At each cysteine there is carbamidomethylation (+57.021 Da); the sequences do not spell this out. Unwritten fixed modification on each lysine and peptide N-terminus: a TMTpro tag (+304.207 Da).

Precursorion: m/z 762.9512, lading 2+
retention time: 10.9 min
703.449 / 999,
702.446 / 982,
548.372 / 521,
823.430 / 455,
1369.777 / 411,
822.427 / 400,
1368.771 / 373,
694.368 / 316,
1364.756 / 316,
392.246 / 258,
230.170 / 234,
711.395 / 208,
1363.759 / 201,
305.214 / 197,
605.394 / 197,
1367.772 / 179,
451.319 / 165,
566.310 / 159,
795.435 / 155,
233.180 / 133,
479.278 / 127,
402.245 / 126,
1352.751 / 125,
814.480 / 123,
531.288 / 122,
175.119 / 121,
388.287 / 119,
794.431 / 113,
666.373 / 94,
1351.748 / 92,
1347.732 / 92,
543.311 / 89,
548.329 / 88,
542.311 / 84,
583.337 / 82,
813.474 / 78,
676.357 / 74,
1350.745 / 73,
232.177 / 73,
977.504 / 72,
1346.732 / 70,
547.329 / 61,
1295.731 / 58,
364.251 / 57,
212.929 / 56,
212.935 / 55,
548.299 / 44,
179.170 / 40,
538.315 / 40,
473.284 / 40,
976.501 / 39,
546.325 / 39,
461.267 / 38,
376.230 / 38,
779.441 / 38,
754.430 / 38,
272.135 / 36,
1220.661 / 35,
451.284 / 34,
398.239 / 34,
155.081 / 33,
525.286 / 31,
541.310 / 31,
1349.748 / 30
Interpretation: KQEELNR
Match confidence: 90%
Modifications: only the fixed ones
Calculated mass: 1523.8917 Da
Precursor error: -2.5 ppm
Protein: Secretory carrier-associated membrane protein (Scamp3, E9PTW1)
Residues: 105-111
Precursor neutral mass: 1523.888 Da
Ions assigned:
- y1+, 175.12
- y2-NH3+, 272.14
- intact tag, 305.21
- y3+, 402.25
- y4+, 531.29
- precursor-NH3++, 754.43

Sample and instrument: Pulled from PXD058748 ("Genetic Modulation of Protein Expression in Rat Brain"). The sample was sourced from Rattus norvegicus. Conditions of this sample: material: whole brain. The sample was digested using trypsin. MS2 spectra: HCD, acquired on Orbitrap Fusion.